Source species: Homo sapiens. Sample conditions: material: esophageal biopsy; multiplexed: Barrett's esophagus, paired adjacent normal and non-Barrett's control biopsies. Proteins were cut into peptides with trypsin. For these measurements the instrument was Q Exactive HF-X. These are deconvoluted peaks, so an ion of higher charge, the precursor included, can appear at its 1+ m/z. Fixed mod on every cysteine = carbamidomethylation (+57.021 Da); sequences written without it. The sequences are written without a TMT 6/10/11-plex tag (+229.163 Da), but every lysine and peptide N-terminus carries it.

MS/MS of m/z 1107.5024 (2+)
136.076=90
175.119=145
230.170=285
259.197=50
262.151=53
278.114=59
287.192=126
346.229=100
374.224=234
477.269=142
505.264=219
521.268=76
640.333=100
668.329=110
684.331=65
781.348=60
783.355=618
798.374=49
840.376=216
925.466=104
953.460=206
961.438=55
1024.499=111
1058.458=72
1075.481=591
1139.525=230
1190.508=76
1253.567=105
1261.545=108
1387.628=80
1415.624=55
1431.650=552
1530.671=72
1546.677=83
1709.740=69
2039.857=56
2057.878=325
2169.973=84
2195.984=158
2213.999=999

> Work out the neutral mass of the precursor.
Subtract 1.00728 from the m/z and multiply the result by 2: 2212.990 Da.

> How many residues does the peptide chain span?
Residues: 18.

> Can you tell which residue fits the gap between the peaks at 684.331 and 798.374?
Gap: 114.043 | Match: asparagine (N) | Residue mass: 114.043

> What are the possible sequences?
GSMYDGLADNYNYGTTSR (0.99)

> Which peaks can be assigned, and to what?
immonium Y at 136.076, y1 at 175.119, whole tag at 230.170, a1 at 259.197, y2 at 262.151, int NY at 278.114, b1 at 287.192, a2 at 346.229, b2 at 374.224, a3 at 477.269, b3 at 505.264, y5 at 521.268, a4 at 640.333, b4 at 668.329, y6 at 684.331, y7-NH3 at 781.348, b5 at 783.355, y7 at 798.374, b6 at 840.376, a7 at 925.466, b7 at 953.460, y8 at 961.438, b8 at 1024.499, y9-NH3 at 1058.458, y9 at 1075.481, b9 at 1139.525, y10 at 1190.508, b10 at 1253.567, y11 at 1261.545, y13 at 1431.650, b12 at 1530.671, y14 at 1546.677, y15 at 1709.740, parent at 2213.999

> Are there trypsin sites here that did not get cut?
Missed cleavages: none.

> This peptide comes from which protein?
Plakophilin-1 (PKP1, Q13835), residues 68 to 85.

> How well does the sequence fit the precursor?
That is an error of +0.2 ppm, since the calculated m/z is 1107.5022.

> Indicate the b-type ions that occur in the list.
b1, b2, b3, b4, b5, b6, b7, b8, b9, b10 and b12.